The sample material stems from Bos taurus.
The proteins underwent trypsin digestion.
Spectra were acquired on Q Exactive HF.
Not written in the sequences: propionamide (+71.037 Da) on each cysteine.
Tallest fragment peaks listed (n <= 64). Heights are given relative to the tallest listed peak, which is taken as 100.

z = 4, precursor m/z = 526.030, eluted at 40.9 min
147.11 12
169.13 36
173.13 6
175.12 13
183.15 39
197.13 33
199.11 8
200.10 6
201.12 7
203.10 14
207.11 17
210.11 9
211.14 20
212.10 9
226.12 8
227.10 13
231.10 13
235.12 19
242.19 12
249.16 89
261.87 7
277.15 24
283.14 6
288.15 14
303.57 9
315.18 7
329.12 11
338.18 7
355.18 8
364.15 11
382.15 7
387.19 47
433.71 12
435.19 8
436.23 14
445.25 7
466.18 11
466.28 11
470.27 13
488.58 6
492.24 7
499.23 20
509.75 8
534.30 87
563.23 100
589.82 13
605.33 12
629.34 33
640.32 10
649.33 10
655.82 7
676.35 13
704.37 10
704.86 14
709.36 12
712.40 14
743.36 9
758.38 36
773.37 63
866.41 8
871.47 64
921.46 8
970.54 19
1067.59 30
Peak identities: 147.11 y(1) +K | 466.28 y(3) +YR | 629.34 y(4) +Y | 315.18 y(4)++ | 758.38 y(5) +E | 871.47 y(6) +L | 436.23 y(6)++ | 970.54 y(7) +V | 1067.59 y(8) +P | 534.30 y(8)++ | 649.33 y(10)++ +TE | 242.19 b(2) +LK | 605.33 b(5) +AYE | 589.82 y(9)-H2O++ | 704.37 y(11)-H2O++ | 704.86 y(11)-NH3++ | 921.46 y(15)-H2O++ | 364.15 AYE internal | 492.24 KAYE internal
Assignment: LKAYEAQTEPVLEYYRK, confident
Modifications: none
Species: Bos taurus
Order taken from the database: L1-K2, A3-E5, A6-Q7, T8-E9, Y15-R16